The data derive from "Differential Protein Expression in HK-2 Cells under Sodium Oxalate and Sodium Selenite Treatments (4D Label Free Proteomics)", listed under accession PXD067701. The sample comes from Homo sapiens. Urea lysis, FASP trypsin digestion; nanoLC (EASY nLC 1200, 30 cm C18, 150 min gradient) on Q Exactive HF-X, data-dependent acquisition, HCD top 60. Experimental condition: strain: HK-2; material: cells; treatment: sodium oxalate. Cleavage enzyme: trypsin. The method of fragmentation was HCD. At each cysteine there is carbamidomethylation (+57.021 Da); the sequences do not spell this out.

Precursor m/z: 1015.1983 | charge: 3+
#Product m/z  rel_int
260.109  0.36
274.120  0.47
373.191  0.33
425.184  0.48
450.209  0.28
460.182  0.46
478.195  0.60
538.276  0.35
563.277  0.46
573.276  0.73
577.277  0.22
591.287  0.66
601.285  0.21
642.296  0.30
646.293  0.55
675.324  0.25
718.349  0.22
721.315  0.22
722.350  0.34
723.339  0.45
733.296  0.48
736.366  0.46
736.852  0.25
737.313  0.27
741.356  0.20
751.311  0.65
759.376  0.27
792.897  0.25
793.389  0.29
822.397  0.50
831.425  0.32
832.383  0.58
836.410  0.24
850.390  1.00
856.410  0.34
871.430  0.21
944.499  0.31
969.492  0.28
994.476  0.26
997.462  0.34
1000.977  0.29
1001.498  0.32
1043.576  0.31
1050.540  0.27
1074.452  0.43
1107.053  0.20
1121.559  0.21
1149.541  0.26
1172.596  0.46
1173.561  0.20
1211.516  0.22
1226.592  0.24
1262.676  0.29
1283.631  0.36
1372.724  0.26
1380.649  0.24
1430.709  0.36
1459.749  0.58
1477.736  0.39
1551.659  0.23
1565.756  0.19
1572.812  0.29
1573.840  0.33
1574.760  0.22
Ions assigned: 718.349 (y6), 831.425 (y7 +I), 944.499 (y8 +L), 1043.576 (y9 +V), 1172.596 (y10 +E), 1372.724 (y12 +SI), 1459.749 (y13 +S), 1572.812 (y14 +L), 1226.592 (y21++), 792.897 (b13++), 836.410 (b14++ +S), 1000.977 (b17++ +SIE), 1050.540 (b18++ +V), 1107.053 (b19++ +L), 1149.541 (y20-NH3++)
Likeliest peptide: LIDHLHNCPSFHLSSIEVLILDEADR (90%)
PTMs: only the fixed ones
Theoretical neutral mass: 3042.5233 Da
Cleavages seen: 9 of 25
Taxon: Homo sapiens
Neutral mass: 3042.573 Da